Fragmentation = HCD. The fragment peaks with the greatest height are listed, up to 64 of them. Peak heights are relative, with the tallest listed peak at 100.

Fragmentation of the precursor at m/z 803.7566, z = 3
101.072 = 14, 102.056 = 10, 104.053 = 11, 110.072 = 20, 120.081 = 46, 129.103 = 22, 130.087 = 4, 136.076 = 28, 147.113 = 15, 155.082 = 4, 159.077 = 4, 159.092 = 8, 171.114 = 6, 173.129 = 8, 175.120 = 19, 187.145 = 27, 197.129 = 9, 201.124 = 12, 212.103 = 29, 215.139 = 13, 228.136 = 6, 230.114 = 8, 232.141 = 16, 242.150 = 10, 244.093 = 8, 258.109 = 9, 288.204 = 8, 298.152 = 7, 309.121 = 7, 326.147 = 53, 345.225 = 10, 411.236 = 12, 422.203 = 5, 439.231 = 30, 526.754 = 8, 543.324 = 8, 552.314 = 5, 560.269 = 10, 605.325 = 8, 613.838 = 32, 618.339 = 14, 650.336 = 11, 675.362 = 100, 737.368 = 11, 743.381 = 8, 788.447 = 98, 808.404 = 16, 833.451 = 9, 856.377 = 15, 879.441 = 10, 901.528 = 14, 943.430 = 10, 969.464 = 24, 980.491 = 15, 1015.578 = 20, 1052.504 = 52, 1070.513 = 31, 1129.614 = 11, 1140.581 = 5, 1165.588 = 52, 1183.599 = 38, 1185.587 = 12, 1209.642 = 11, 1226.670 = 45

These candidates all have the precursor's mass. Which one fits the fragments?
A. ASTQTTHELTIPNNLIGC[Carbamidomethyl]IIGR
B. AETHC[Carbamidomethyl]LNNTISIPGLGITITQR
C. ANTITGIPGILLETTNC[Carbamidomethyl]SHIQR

A, namely ASTQTTHELTIPNNLIGC[Carbamidomethyl]IIGR.

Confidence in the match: 99%
Ions assigned: 675.36: y6, 788.45: y7, 326.15: int PNN, 1052.50: b10-H2O, 1165.59: b11-H2O, 1226.67: y11, 1183.60: b11, 613.84: y11++, 1070.51: b10, 439.23: int IPNN, 212.10: int PN, 187.15: int LT-CO, 969.46: b9, 110.07: imm. H, 1015.58: y9, 175.12: y1, 232.14: y2, 856.38: b8, 901.53: y8, 101.07: imm. Q, 618.34: y5, 215.14: int LT, 1209.64: y11-NH3, 1129.61: y10, 345.23: y3, 102.06: imm. E, 197.13: int LT-H2O, 833.45: y15-NH3++, 605.33: y11-NH3++, 526.75: b10-H2O++, 230.11: int TQ, 171.11: int IG, 228.14: int NL, 552.31: int PNNLI, 159.08: b2